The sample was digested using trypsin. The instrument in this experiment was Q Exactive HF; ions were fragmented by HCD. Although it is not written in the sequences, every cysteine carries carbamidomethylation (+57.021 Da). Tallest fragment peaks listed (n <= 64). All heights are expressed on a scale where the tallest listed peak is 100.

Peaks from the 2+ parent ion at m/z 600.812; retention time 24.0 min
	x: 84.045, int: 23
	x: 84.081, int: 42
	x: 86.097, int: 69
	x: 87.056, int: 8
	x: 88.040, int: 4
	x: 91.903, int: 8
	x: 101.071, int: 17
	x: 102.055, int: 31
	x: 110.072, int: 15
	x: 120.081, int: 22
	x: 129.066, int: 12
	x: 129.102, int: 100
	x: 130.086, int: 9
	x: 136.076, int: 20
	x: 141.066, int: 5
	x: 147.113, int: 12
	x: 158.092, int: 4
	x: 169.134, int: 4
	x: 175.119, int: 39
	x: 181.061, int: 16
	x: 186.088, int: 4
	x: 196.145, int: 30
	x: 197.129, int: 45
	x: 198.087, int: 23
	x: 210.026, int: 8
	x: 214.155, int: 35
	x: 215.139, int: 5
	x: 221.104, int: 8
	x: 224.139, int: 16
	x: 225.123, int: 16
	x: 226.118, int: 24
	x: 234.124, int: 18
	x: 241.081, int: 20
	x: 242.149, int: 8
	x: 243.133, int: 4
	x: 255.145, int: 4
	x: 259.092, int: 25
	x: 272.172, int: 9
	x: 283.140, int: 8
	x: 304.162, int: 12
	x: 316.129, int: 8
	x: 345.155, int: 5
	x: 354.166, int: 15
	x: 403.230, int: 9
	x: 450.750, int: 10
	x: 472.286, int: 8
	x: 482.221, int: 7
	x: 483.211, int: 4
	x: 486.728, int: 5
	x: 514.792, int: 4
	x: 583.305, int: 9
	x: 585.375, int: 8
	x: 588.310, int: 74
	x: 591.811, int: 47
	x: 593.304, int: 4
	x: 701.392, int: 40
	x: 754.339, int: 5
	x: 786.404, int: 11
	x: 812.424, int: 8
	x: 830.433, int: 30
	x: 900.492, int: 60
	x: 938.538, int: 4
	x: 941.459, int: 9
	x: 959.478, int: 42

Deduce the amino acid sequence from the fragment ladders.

Precursor m/z 600.812 at 2+ works out to 1199.609 Da neutral mass.

Starting from water plus a proton (19.018), the y series reads from the C-terminus:
y1 175.119: +156.101 = R
y2 304.162: +129.043 = E
y3 403.230: +99.068 = V
y5 588.310: +185.080 = maybe A + N, or G + Q; order not shown
y6 701.392: +113.082 = L/I
y7 830.433: +129.041 = E
y8 959.478: +129.045 = E
Between the last y ion and the whole peptide (MH+): 241.14 = maybe L/I + Q; order not shown

Reading, N- to C-terminus: <241.14>EEL<185.080>VER (unresolved stretches are given as masses). Mass does not tell L from I, so L stands for either.

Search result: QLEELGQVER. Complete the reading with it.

- QL: calculated 241.143, observed 241.14
- GQ: calculated 185.080, observed 185.080
Calculated mass 1199.615 Da; observed 1199.609 Da.

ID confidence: probable, 90%
Marked peaks: 588.310 is y5; 86.097 is imm L/I; 591.811 is precursor-H2O 2+; 959.478 is y8; 701.392 is y6; 175.119 is y1; 214.155 is a2; 102.055 is imm E; 830.433 is y7; 259.092 is internal-EE; 84.045 is imm E-H2O; 241.081 is internal-EE-H2O; 101.071 is a1; 224.139 is b2-H2O; 225.123 is b2-NH3; 354.166 is b3-NH3; 304.162 is y2; 941.459 is y8-H2O; 403.230 is y3; 812.424 is y7-H2O; 242.149 is b2; 482.221 is b4-H2O; 215.139 is internal-LE-CO; 186.088 is internal-GQ; 158.092 is y1-NH3; 483.211 is b4-NH3; 243.133 is internal-LE